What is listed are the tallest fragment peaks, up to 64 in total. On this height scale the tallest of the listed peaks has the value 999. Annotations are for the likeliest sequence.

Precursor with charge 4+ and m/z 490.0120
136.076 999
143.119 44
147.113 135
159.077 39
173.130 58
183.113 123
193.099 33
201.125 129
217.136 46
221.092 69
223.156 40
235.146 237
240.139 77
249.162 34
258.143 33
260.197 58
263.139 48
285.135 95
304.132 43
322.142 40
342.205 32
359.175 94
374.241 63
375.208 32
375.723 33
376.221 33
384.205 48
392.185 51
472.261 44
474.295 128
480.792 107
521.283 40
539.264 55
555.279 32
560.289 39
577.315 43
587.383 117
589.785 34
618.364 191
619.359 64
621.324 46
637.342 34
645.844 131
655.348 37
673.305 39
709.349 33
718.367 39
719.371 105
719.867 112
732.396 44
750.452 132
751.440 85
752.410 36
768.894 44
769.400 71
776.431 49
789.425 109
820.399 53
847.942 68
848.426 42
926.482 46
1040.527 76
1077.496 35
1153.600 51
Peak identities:
- Y immonium, 136.08
- y1, 147.11
- int GT, 159.08
- int TV-CO, 173.13
- int TV-H2O, 183.11
- int TV, 201.13
- int YG, 221.09
- a2, 235.15
- int GTV, 258.14
- y2, 260.20
- b2, 263.14
- int FH, 285.14
- int YGT-H2O, 304.13
- int YGT, 322.14
- y3, 374.24
- int VFH, 384.21
- y10 2+, 577.32
- y5, 618.36
- y11 2+, 645.84
- y12 2+, 719.37
- y12 2+ M+1, 719.87
- y6, 732.40
- y13 2+, 768.89
- y13 2+ M+1, 769.40
- y7, 789.43
- y15 2+, 847.94
- y8, 926.48
- y9, 1040.53
- y10, 1153.60
Top candidate: VYGTVFHINHGNPFNLK (near certain, 99%)
Modifications: none
Formula: C92H133N25O23
Error: +9.3 ppm
Matched intensity: 64%
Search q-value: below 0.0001
Protein: Glycine N-acyltransferase (GLYAT, Q6IB77)
Residues: 28-44
Species: Homo sapiens
Neutral mass: 1956.019 Da
Stretches of unproven order: V1-Y2, G3-T4, P13-F14

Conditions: The sample comes from Homo sapiens. FFPE sections deparaffinized (xylene, ethanol series), lysed/reduced/alkylated at 99°C, trypsin digested, C18 desalted; EASY-nLC 1200 C18 75 min gradient on Q Exactive HF-X, DDA, HCD. Sample details: material: kidney biopsy, formalin-fixed paraffin-embedded; clinical group: focal segmental glomerulosclerosis (children). The protein sample was treated with trypsin for digestion. The peptide ions were fragmented by HCD.